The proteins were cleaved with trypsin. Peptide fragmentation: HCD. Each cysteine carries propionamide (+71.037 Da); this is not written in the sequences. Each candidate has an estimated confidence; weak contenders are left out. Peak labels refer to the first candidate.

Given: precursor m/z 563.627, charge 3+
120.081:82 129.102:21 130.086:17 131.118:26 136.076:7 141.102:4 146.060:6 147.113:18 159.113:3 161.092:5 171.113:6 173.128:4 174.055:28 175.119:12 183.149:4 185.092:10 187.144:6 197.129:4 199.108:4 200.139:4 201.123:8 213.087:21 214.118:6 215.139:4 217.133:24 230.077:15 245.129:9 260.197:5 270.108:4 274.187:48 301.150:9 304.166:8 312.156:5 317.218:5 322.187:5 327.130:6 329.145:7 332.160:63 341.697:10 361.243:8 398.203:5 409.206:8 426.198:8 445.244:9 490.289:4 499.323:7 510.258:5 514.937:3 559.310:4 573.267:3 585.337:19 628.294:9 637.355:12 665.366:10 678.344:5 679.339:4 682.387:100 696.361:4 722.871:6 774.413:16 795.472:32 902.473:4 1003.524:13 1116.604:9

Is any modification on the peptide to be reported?
No, none.

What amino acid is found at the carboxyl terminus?
That is lysine (K).

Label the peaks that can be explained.
Imm-F at 120.081, y(1)-H2O at 129.102, y(1)-NH3 at 130.086, y(1) at 147.113, internal GGV at 214.118, a(2) at 217.133, internal DGG at 230.077, b(2) at 245.129, y(2) at 260.197, internal PDG at 270.108, internal PDGG at 327.130, internal DGGV at 329.145, a(3) at 332.160, y(3) at 361.243, internal PDGGV at 426.198, y(4) at 490.289, b(6) at 573.267, y(5) at 637.355, y(12)(2+) at 665.366, y(13)(2+) at 722.871, y(6) at 774.413, y(7) at 902.473, y(8) at 1003.524, y(9) at 1116.604

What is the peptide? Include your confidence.
FPDGGVLTQHFETLK
Probability: 99%

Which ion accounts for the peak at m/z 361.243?
m/z 361.243 is due to y(3), that is, the last 3 residues (TLK), charge 1+.

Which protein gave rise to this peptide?
NADH-cytochrome b5 reductase (PANT1444_LOCUS8937, A0A7S0EJI5, Phaeocystis antarctica), residues 156 to 170.

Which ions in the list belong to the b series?
b2 and b6.